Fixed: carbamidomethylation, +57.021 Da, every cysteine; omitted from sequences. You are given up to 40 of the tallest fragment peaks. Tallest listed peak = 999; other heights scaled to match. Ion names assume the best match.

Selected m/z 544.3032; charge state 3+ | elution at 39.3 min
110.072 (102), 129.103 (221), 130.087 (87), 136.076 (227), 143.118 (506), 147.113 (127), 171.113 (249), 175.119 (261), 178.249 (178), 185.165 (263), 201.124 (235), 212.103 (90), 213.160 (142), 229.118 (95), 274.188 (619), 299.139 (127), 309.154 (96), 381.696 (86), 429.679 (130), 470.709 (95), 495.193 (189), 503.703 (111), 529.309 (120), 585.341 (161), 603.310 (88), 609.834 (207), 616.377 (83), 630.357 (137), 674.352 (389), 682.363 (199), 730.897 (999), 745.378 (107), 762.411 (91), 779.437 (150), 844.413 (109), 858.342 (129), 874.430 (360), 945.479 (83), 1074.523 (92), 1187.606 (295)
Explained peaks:
175.119  y1 +R
274.188  y2 +V
585.341  y5 +PVD
779.437  y7 +PP
609.834  y11++
674.352  y12++ +E
730.897  y13++ +L
171.113  b2 +AV
762.411  y7-NH3
143.118  a2
185.165  int(VL-CO)
213.160  int(VL)
Best hit: AVLEGRPEPPPVDVR
Estimated confidence: confident, 99%
Other possibilities: nothing close
Chemical formula: C72H119N21O22
Calculated monoisotopic mass: 1629.8839 Da
Precursor error: +2.4 ppm
Bonds covered: 7 of 14
Precursor neutral mass: 1629.888 Da

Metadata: Material from Moorella thermoacetica ATCC 39073 was analysed. Recorded for this sample: strain: ATCC 39073. enzyme=trypsin. Mass spectrometer: Orbitrap Fusion Lumos. Fragmentation method: HCD.